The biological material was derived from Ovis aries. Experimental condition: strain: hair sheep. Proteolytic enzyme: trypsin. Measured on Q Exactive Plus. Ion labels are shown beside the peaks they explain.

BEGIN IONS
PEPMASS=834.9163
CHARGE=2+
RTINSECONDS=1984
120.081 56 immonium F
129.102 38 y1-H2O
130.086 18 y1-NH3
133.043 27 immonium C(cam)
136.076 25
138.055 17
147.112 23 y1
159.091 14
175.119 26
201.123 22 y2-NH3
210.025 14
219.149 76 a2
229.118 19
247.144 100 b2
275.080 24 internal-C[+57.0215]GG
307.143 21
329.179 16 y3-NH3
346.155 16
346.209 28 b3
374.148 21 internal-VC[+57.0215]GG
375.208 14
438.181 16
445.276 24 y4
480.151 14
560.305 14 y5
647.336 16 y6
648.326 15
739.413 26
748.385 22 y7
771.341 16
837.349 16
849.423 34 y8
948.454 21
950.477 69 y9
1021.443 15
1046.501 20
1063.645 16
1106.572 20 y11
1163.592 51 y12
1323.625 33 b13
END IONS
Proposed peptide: VFVC[+57.0215]GGVTTTSDVQAK
ID confidence: near certain
Chemical formula: C71H117N19O25S
Calculated mass: 1667.8189 Da
Share of listed intensity explained: 68%
Bonds covered: 12 of 15
Order taken from the database: V1-F2, G6-V7, Q14-A15